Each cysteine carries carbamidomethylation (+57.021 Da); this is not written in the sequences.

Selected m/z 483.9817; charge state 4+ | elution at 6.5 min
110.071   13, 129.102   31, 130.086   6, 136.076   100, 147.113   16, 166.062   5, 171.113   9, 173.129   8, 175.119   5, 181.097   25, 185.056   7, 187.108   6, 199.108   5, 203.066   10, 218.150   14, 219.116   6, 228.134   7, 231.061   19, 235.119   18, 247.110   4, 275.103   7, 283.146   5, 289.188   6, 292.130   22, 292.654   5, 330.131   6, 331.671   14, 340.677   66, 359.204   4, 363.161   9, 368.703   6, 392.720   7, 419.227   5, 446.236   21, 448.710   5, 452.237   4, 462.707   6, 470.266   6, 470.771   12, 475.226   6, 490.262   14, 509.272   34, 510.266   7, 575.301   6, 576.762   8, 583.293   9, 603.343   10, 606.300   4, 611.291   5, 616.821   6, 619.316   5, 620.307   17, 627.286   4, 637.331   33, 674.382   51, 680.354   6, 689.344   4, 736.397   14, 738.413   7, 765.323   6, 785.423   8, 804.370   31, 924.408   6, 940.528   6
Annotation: 110.07 = imm(H), 171.11 = a2, 175.12 = y1, 181.10 = b2-H2O, 199.11 = b2, 283.15 = y5-H2O++, 331.67 = y6-H2O++, 340.68 = y6++, 359.20 = y3, 446.24 = y4, 448.71 = y8++, 462.71 = b9++, 583.29 = y5, 611.29 = y17+++, 627.29 = b12++, 680.35 = y6, 924.41 = b9
Proposed peptide: TPESSHEGVITDPHSPSR [0.99]
Molecular formula: C80H125N25O31; Theoretical neutral mass: 1931.8973 Da; Mass error: +0.2 ppm; Matched intensity: 25%; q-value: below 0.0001; Source protein: Endothelin-converting enzyme 1 (ECE1, A0A8D2ZJF1); Residues the ladder does not order: E3-V9, T11-D12, P16-S17
Likely co-fragmented peptide: YQAIAANSK, 2+, precursor 483.26. Ions: 147.11 = y1, 292.13 = b2, 419.23 = y4, 490.26 = y5, 603.34 = y6, 674.38 = y7

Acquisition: The sample analysed here came from Scophthalmus maximus. The sample: material: liver lipid droplets; time: 48 hours post-injection; treatment: PBS injection (control). Proteolytic enzyme: trypsin. Fragmentation by HCD; spectra measured on Q Exactive HF.